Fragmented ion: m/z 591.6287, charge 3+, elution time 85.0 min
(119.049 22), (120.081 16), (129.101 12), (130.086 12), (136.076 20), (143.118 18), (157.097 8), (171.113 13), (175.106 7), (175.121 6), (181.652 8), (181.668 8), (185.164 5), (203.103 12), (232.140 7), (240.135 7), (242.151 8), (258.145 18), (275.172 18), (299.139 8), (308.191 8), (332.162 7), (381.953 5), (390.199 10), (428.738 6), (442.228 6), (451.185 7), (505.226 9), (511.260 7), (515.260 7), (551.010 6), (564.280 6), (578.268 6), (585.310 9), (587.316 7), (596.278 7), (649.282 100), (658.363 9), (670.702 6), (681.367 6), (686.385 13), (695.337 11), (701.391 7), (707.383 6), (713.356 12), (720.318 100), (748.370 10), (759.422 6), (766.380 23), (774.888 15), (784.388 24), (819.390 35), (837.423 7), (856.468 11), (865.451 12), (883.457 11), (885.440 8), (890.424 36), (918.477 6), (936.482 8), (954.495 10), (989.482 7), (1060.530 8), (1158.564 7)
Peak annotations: 275.17 y2 | 390.20 y3 | 505.23 y4 | 649.28 y6 | 720.32 y7 | 819.39 y8 | 890.42 y9 | 1060.53 y11 | 203.10 b2 | 713.36 b6 | 784.39 b7 | 883.46 b8 | 954.50 b9 | 129.10 y1-H2O | 130.09 y1-NH3 | 258.15 y2-NH3 | 332.16 b3-H2O | 596.28 b5-H2O | 695.34 b6-H2O | 766.38 b7-H2O | 865.45 b8-H2O | 936.48 b9-H2O | 175.11 a2 | 143.12 int VA-CO | 171.11 int VA | 242.15 int AVA | 511.26 int FTYV | 120.08 Imm-F | 136.08 Imm-Y
Leading candidate: TTFTYVAVAVAGSDDQK (confidence 99%)
Modifications: none | Chemical formula: C78H121N19O28 | Calculated monoisotopic mass: 1771.8628 Da | Precursor mass error: +0.8 ppm | Backbone bonds with an ion: 10 of 16 | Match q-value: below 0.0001 | Protein match: ER-bound oxygenase mpaB/mpaB'/Rubber oxygenase catalytic domain-containing protein (Rv0276, O53682) | Protein positions: 88-104 | Taxon: Mycobacterium tuberculosis | Observed mass: 1771.864 Da | Residues the ladder does not order: F3-V6, G12-S13, Q16-K17

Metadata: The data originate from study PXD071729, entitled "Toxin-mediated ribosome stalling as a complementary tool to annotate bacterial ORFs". Taxonomy: Mycobacterium tuberculosis H37Rv. The proteins were cleaved with trypsin. Note that the instrument was Orbitrap Eclipse.